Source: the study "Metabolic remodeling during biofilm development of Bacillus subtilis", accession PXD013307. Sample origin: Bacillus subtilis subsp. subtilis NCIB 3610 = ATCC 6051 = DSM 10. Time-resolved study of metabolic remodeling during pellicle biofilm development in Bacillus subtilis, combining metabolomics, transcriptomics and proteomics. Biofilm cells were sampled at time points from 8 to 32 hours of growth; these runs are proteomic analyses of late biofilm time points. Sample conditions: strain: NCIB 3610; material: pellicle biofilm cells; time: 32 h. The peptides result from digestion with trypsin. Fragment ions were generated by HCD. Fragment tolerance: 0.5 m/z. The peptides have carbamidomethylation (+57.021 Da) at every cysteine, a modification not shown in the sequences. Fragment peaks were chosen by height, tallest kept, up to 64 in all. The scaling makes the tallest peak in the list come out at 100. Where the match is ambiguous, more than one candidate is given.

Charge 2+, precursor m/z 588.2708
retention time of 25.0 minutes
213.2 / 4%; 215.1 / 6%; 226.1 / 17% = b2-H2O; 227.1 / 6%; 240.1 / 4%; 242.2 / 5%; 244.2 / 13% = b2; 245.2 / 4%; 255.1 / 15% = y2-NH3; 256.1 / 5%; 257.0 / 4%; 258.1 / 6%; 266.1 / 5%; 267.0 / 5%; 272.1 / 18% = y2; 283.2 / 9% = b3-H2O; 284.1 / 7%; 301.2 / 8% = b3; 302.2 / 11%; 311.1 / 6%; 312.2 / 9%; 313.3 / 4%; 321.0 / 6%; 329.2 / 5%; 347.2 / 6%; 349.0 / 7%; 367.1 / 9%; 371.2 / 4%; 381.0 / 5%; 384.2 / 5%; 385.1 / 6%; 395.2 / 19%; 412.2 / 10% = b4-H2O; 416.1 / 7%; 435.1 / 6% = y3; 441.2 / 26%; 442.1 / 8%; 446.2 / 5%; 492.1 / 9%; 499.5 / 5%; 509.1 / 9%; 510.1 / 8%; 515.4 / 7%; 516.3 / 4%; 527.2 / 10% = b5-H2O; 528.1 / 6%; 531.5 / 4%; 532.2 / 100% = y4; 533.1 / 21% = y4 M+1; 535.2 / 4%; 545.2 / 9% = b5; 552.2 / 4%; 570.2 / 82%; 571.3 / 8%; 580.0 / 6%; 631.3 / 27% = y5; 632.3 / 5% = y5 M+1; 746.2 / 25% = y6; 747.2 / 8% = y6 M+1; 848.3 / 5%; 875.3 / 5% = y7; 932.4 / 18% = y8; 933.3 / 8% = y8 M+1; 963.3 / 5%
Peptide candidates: {"ENGEDVPYPR": "99%"}
PTMs: none; Calculated mass: 1174.5255 Da; Error: +1.3 ppm; Backbone bonds with an ion: 7 of 9; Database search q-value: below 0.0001; From protein: Polyketide synthase PksL (pksL, Q05470); Species: Bacillus subtilis; Precursor neutral mass: 1174.527 Da